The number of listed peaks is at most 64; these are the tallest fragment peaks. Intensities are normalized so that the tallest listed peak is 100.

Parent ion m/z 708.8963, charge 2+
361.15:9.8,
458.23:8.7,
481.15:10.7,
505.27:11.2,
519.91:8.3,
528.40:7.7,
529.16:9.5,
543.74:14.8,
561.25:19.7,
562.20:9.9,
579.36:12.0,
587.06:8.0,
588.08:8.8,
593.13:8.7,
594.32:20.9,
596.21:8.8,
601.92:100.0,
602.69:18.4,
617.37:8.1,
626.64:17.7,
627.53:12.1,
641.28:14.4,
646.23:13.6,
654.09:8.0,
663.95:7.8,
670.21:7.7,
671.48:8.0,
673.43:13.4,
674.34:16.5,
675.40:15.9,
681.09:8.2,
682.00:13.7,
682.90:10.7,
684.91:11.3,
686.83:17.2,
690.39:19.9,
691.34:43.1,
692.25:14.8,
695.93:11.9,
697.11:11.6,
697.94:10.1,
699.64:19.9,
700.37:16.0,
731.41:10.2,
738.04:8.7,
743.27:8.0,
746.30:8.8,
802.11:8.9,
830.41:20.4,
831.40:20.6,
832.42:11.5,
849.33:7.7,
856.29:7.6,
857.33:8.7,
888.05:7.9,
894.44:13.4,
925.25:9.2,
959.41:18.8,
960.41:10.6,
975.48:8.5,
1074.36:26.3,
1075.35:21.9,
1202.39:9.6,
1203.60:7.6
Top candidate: TIKDEGVLSLWR (99%)
Precursor mass error: +0.6 ppm
Matched intensity: 31%
Cleavages seen: 7 of 11
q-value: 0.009
Neutral mass: 1415.778 Da
Stretches of unproven order: T1-I2, G6-V7, S9-L10, W11-R12
What each peak is:
y2	361.15
b4	458.23
y4	561.25
y4 13C	562.20
y10 2+	601.92
y5	674.34
b7	743.27
y7	830.41
b8	856.29
y8	959.41
y8 13C	960.41
y9	1074.36
y9 13C	1075.35

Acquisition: Proteins were digested with trypsin. Fragmentation by CID. Fragments were measured at unit resolution, so match them within 0.5 m/z.